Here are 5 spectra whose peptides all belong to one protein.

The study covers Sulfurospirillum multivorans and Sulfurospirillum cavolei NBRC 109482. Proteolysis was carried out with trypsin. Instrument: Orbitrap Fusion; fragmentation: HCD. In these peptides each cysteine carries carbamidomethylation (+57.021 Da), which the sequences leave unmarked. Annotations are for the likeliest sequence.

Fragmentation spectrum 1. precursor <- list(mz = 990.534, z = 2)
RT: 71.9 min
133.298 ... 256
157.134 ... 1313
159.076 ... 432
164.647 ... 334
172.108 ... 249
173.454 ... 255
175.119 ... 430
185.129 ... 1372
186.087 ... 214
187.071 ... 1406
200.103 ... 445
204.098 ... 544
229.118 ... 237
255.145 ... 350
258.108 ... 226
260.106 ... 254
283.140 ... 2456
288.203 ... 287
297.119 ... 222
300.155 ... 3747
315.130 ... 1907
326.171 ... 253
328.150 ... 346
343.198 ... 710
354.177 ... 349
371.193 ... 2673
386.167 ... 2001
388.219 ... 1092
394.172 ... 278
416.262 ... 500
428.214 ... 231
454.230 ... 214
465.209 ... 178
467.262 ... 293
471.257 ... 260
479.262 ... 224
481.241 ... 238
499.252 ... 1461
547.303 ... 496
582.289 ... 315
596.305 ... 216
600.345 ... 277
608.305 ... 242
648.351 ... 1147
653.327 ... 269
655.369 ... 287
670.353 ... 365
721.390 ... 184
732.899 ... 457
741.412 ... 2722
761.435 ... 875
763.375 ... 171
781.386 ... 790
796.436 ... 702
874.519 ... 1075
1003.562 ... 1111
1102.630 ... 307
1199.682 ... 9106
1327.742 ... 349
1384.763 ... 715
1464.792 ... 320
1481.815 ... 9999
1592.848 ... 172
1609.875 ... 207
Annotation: 175.119 y1 +R, 288.203 y2 +L, 416.262 y3 +Q, 547.303 y4 +M, 648.351 y5 +T, 761.435 y6 +L, 874.519 y7 +L, 1003.562 y8 +E, 1102.630 y9 +V, 1199.682 y10 +P, 600.345 y10^2+, 1327.742 y11 +Q, 1384.763 y12 +G, 1481.815 y13 +P, 741.412 y13^2+, 1609.875 y14 +Q, 185.129 b2 +AI, 300.155 b3 +D, 371.193 b4 +A, 499.252 b5 +Q, 596.305 b6 +P, 653.327 b7 +G, 781.386 b8 +Q, 655.369 y11-18^2+, 1464.792 y13-17, 732.899 y13-17^2+, 1592.848 y14-17, 796.436 y14-18^2+, 481.241 b5-18, 763.375 b8-18, 157.134 a2, 343.198 a4, 471.257 a5, 159.076 int DA-28, 172.108 int AQ-28, 186.087 int GQ, 187.071 int DA, 200.103 int AQ, 229.118 int ID, 260.106 int MQ, 283.140 int QPG, 315.130 int DAQ, 326.171 int PVE, 354.177 int AQPG, 428.214 int IDAQ, 454.230 int QPVE, 479.262 int PGQPV, 608.305 int PGQPVE
ID: AIDAQPGQPVELLTMQLR
Confidence: almost certain

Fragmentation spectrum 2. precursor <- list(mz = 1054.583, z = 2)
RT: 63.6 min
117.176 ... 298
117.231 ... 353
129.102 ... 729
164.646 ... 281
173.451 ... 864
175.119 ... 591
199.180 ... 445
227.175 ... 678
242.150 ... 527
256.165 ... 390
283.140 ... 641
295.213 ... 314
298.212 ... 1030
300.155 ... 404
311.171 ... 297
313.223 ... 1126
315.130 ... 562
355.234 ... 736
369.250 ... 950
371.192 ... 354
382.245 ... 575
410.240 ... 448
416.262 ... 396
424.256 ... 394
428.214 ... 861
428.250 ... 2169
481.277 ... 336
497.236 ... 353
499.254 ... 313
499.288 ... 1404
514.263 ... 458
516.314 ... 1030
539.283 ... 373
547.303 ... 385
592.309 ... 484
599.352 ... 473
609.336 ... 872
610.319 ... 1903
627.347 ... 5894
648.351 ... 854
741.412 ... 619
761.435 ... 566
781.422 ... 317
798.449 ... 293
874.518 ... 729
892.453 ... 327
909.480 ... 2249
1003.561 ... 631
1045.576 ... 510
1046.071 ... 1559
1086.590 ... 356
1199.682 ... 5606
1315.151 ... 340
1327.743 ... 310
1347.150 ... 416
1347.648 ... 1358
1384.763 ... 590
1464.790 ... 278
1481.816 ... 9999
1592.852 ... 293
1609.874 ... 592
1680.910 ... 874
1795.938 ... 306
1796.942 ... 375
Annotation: 175.119 y1 +R, 416.262 y3 +QL, 547.303 y4 +M, 648.351 y5 +T, 761.435 y6 +L, 874.518 y7 +L, 1003.561 y8 +E, 1199.682 y10 +PV, 1327.743 y11 +Q, 1384.763 y12 +G, 1481.816 y13 +P, 741.412 y13^2+, 1609.874 y14 +Q, 1680.910 y15 +A, 1795.938 y16 +D, 313.223 b3 +KAI, 428.250 b4 +D, 499.288 b5 +A, 627.347 b6 +Q, 781.422 b8 +PG, 909.480 b9 +Q, 1464.790 y13-17, 1592.852 y14-17, 295.213 b3-18, 410.240 b4-18, 481.277 b5-18, 609.336 b6-18, 610.319 b6-17, 892.453 b9-17, 599.352 a6, 1045.576 parent-18^2+, 1046.071 parent-17^2+, 199.180 int LL-28, 227.175 int LL, 242.150 int QL, 283.140 int QPG, 300.155 int AID, 315.130 int DAQ, 371.192 int AIDA, 428.214 int IDAQ, 1796.942 y16 isotope
ID: KAIDAQPGQPVELLTMQLR
Confidence: almost certain

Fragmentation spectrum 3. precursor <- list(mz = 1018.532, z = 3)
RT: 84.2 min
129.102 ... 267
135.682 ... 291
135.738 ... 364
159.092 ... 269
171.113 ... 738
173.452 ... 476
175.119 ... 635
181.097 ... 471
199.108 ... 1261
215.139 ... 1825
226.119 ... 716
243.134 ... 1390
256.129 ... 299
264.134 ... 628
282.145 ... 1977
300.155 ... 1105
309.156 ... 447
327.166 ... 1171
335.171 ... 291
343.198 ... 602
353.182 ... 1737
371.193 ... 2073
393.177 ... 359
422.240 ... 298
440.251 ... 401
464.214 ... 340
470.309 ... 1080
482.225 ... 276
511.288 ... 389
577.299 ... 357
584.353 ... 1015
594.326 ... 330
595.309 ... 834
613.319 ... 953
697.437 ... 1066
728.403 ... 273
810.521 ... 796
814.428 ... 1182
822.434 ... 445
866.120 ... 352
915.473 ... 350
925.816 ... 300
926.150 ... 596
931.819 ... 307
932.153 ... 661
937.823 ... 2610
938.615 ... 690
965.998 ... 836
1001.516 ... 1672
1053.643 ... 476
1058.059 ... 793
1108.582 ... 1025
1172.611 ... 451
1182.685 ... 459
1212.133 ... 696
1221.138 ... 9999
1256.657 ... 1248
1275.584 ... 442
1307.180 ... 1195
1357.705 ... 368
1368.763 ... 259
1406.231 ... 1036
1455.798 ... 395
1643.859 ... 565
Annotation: 175.119 y1 +R, 470.309 y4 +PVV, 584.353 y5 +N, 697.437 y6 +I, 810.521 y7 +I, 938.615 y8 +K, 1053.643 y9 +D, 1182.685 y10 +E, 1368.763 y11 +W, 1455.798 y12 +S, 728.403 y12^2+, 1643.859 y14 +GM, 822.434 y14^2+, 915.473 y15^2+ +W, 965.998 y16^2+ +T, 1001.516 y17^2+ +A, 1058.059 y18^2+ +I, 1108.582 y19^2+ +T, 1172.611 y20^2+ +Q, 1221.138 y21^2+ +P, 1256.657 y22^2+ +A, 1307.180 y23^2+ +T, 1357.705 y24^2+ +T, 1406.231 y25^2+ +P, 937.823 y25^3+, 243.134 b2 +LE, 613.319 b6, 1212.133 y21-18^2+, 595.309 b6-18, 215.139 a2, 171.113 int PT-28, 181.097 int PT-18, 199.108 int PT, 226.119 int PQ, 282.145 int PTT-18, 300.155 int PTT, 309.156 int PQT-18, 327.166 int PQT, 343.198 int QTI, 371.193 int PTTA, 440.251 int PQTI, 511.288 int PQTIA, 159.092 imm(W)
ID: LEPTTAPQTIATWGMSWEDKIINPVVR
Confidence: almost certain

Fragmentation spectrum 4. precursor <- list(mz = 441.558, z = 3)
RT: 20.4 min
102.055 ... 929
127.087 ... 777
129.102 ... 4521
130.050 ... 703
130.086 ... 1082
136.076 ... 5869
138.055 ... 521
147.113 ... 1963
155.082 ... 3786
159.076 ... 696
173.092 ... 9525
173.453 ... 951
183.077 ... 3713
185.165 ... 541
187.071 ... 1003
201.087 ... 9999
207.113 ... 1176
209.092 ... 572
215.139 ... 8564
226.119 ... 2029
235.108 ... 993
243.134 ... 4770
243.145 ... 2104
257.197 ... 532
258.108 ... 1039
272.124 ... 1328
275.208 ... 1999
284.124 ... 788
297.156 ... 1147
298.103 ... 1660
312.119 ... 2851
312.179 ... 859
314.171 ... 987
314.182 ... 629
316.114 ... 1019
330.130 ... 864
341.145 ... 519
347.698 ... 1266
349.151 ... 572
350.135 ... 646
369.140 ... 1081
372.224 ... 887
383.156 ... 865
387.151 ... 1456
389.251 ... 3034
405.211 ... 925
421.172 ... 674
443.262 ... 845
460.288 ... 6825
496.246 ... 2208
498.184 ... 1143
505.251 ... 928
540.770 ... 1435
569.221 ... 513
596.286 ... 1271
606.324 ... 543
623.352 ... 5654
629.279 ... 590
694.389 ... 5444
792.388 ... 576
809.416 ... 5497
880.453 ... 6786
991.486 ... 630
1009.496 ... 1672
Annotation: 147.113 y1 +K, 275.208 y2 +K, 389.251 y3 +N, 460.288 y4 +A, 623.352 y5 +Y, 312.179 y5^2+, 694.389 y6 +A, 347.698 y6^2+, 809.416 y7 +D, 405.211 y7^2+, 880.453 y8 +A, 1009.496 y9 +E, 505.251 y9^2+, 540.770 y10^2+ +A, 243.134 b2 +IE, 314.171 b3 +A, 629.279 b6 +EAD, 129.102 y1-18, 130.086 y1-17, 257.197 y2-18, 372.224 y3-17, 443.262 y4-17, 606.324 y5-17, 792.388 y7-17, 991.486 y9-18, 596.286 y11-18^2+, 215.139 a2, 159.076 int AD-28, 173.092 int EA-28, 183.077 int EA-18, 187.071 int AD, 201.087 int EA, 207.113 int AY-28, 235.108 int AY, 243.145 int NK, 258.108 int ADA, 272.124 int AEA, 298.103 int EAD-18, 312.119 int EAE-18, 314.182 int ANK, 316.114 int EAD, 330.130 int EAE, 349.151 int YAN, 350.135 int DAY, 387.151 int AEAD, 421.172 int ADAY, 102.055 imm(E), 136.076 imm(Y)
ID: IEAEADAYANKK
Confidence: almost certain

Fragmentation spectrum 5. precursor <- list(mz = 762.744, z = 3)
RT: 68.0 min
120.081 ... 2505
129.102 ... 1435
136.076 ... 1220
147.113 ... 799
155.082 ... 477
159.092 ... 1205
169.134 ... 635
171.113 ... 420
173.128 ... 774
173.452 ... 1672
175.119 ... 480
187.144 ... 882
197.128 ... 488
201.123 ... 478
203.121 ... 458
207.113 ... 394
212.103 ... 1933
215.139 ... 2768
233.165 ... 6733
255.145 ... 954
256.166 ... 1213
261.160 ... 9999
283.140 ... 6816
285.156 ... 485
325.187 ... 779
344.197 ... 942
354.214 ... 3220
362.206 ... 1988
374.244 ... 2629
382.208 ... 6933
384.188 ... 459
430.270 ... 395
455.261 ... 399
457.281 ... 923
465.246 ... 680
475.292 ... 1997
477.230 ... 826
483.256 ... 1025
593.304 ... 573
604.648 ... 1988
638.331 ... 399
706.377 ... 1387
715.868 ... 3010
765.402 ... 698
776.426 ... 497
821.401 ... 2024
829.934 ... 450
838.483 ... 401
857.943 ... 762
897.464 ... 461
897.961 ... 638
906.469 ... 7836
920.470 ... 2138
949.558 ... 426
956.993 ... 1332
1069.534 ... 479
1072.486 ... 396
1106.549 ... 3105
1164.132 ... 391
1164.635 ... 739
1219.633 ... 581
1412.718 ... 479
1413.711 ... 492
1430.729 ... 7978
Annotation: 147.113 y1 +K, 362.206 y3 +SQ, 477.230 y4 +D, 706.377 y6 +TK, 821.401 y7 +D, 920.470 y8 +V, 1106.549 y9 +W, 1219.633 y10 +I, 1430.729 y12 +PN, 715.868 y12^2+, 765.402 y13^2+ +V, 857.943 y16^2+ +GGA, 906.469 y17^2+ +P, 956.993 y18^2+ +T, 638.331 y18^3+, 261.160 b2 +IF, 374.244 b3 +L, 475.292 b4 +T, 129.102 y1-18, 344.197 y3-18, 1412.718 y12-18, 1413.711 y12-17, 897.464 y17-18^2+, 897.961 y17-17^2+, 457.281 b4-18, 838.483 b9-18, 233.165 a2, 155.082 int PG, 169.134 int VP-28, 171.113 int AV, 187.144 int LT-28, 197.128 int VP, 212.103 int PN, 215.139 int LT, 283.140 int PGGA, 285.156 int GGAV, 325.187 int PNI, 382.208 int AVPN, 120.081 imm(F), 159.092 imm(W)
ID: IFLTPGGAVPNIWVDTKDSQK
Confidence: almost certain

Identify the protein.
Membrane protease subunit, stomatin/prohibitin-like protein (SMUL_0240, A0AA86AKG7, Sulfurospirillum multivorans).

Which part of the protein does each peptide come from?
LEPTTAPQTIATWGMSWEDKIINPVVR (155-181), KAIDAQPGQPVELLTMQLR (213-231), AIDAQPGQPVELLTMQLR (214-231), IEAEADAYANKK (294-305), IFLTPGGAVPNIWVDTKDSQK (338-358).

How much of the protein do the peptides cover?
22%, that is 79 of 364 residues.